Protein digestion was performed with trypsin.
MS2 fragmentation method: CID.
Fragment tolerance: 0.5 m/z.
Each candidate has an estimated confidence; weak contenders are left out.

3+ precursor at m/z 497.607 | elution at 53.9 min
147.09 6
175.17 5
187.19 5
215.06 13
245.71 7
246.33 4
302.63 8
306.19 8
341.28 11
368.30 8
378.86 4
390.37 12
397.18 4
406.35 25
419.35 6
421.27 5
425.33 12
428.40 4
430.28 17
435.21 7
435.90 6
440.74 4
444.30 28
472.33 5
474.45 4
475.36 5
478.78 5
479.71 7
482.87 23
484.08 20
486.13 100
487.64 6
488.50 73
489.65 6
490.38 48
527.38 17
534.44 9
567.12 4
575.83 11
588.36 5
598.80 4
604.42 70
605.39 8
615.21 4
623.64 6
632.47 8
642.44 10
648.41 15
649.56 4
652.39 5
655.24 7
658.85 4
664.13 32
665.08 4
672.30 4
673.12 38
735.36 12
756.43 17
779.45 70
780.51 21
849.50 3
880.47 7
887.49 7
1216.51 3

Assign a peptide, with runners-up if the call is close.
KVLSVDNMNPFVK (near certain)

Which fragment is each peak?
y1 = 147.09 | y4^2 = 245.71 | y2 = 246.33 | y5^2 = 302.63 | b3 = 341.28 | y6^2 = 368.30 | b7^2 = 378.86 | y7^2 = 425.33 | b4 = 428.40 | b8-H2O^2 = 435.21 | b8^2 = 444.30 | y4-H2O = 472.33 | y8^2 = 482.87 | y4 = 490.38 | b5 = 527.38 | y10^2 = 575.83 | y5 = 604.42 | y5 iso1 = 605.39 | y11^2 = 632.47 | b6 = 642.44 | b12-H2O^2 = 664.13 | b12^2 = 673.12 | y6 = 735.36 | b7 = 756.43 | y7 = 849.50 | b8 = 887.49

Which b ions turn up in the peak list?
b3, b4, b5, b6, b7, b8 and b12.

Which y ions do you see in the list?
y1, y2, y4, y5, y6, y7, y8, y10 and y11.

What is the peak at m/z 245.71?
The ion observed at m/z 245.71 is y4^2. It represents the last 4 residues (PFVK), charge 2+.

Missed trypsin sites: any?
Missed cleavages: 1; C-terminal to K1.